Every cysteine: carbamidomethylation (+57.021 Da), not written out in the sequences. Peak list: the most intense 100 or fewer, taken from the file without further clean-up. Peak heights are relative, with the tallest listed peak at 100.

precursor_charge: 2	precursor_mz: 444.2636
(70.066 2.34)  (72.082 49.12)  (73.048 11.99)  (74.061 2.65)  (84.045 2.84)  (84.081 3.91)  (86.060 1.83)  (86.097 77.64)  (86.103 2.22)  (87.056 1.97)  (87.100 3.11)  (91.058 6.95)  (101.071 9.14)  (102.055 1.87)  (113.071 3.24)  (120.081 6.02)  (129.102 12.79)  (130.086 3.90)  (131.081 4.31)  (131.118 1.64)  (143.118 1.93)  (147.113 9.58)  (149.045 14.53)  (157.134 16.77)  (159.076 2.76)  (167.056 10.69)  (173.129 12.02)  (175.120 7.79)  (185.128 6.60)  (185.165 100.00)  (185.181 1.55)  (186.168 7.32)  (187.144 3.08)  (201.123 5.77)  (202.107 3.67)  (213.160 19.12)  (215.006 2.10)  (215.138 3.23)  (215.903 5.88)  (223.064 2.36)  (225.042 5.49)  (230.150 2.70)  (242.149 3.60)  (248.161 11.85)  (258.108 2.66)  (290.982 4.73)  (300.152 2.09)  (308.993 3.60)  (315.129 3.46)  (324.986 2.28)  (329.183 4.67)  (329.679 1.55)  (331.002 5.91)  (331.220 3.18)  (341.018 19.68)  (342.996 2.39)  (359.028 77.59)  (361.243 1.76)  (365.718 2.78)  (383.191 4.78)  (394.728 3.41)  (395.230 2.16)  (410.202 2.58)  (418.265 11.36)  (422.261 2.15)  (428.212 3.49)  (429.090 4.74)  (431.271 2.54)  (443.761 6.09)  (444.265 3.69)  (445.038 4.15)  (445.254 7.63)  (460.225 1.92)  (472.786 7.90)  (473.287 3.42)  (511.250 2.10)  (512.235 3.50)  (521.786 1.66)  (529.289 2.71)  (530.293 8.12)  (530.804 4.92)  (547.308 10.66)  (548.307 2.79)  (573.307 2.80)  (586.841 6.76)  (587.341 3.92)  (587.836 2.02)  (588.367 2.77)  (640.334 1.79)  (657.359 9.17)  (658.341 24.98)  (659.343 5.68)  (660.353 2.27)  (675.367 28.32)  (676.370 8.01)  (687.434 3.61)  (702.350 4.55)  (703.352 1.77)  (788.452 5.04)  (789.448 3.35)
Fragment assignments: a2 = 185.165, imm. L/I = 86.097, imm. V = 72.082, y6 = 675.367, y6-NH3 = 658.341, b2 = 213.160, y1-H2O = 129.102, y2 = 248.161, y4 = 418.265, y5 = 547.308, y1 = 147.113, y6-H2O = 657.359, imm. Q = 101.071, y6 M+1 = 676.370, a2 M+1 = 186.168, y4-NH3^2 = 201.123, y6-NH3 M+1 = 659.343, y7 = 788.452, y6-H2O^2 = 329.183, imm. K-NH3 = 84.081, y1-NH3 = 130.086, parent^2 = 444.265, internal IQ = 242.149, internal IQEG = 428.212, internal QEG = 315.129, y7^2 = 394.728, internal LT = 215.138, imm. L/I M+1 = 87.100, internal LT-CO = 187.144, imm. E-H2O = 84.045, y5 M+1 = 548.307, y2-H2O = 230.150, internal QE = 258.108, imm. T = 74.061, y7^2 M+1 = 395.230, imm. E = 102.055, y3 = 361.243
Sequences that fit:
  VIQEGLTK, 0.99
Modifications: none
Chemical formula: C39H70N10O13
Precursor error: +0.3 ppm
Share of listed intensity explained: 56%
Protein: Large ribosomal subunit protein bL12c (rpl12, D1J716)
Organism: Ectocarpus siliculosus
Observed mass: 886.513 Da
Order not fixed by the main ion series: none

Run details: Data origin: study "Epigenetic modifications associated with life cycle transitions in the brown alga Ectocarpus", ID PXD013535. The sample is from Ectocarpus siliculosus. Sample details: strain: Ec32; material: histones from isolated nuclei; extract: acid-extracted histones, SDS-PAGE gel band, protease digest. Proteolysis: trypsin. The instrument was Q Exactive HF-X, and the fragmentation method was HCD.